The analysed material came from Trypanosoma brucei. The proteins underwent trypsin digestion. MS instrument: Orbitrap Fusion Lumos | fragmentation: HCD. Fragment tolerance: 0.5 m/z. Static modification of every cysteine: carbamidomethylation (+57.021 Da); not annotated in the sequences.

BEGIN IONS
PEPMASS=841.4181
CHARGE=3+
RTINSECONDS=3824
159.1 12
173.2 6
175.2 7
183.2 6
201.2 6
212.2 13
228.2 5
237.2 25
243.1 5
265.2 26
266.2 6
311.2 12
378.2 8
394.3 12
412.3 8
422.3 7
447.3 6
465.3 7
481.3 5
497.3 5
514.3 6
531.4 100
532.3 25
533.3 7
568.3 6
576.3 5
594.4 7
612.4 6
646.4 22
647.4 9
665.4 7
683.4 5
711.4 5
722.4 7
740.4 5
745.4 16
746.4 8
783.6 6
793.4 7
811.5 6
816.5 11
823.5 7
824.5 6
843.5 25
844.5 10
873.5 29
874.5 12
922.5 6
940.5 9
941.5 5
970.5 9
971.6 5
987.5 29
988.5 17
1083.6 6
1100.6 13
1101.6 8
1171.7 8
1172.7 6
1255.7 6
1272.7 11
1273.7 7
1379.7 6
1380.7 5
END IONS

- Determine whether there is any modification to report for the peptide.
  No, there is none to report.

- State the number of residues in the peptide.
  24 residues long.

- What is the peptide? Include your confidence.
  TYLSFAGAEPNVTALNGAVDPMQR
Assignment confidence: confident, 99%

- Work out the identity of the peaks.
  * 175.2 = y1
* 237.2 = a2
* 265.2 = b2
* 378.2 = b3
* 447.3 = b4-H2O
* 465.3 = b4
* 514.3 = y4-NH3
* 531.4 = y4
* 532.3 = y4+i
* 594.4 = b5-H2O
* 612.4 = b5
* 646.4 = y5
* 647.4 = y5+i
* 665.4 = b6-H2O
* 683.4 = b6
* 722.4 = b7-H2O
* 740.4 = b7
* 745.4 = y6
* 746.4 = y6+i
* 793.4 = b8-H2O
* 811.5 = b8
* 816.5 = y7
* 873.5 = y8
* 874.5 = y8+i
* 922.5 = b9-H2O
* 940.5 = b9
* 941.5 = b9+i
* 970.5 = y9-NH3
* 971.6 = y9-NH3+i
* 987.5 = y9
* 988.5 = y9+i
* 1083.6 = y10-NH3
* 1100.6 = y10
* 1101.6 = y10+i
* 1171.7 = y11
* 1172.7 = y11+i
* 1255.7 = y12-NH3
* 1272.7 = y12
* 1273.7 = y12+i

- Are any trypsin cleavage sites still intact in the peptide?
  None.

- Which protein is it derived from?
  Uncharacterized protein (Tb11.47.0020, Q387C3), residues 234 to 257.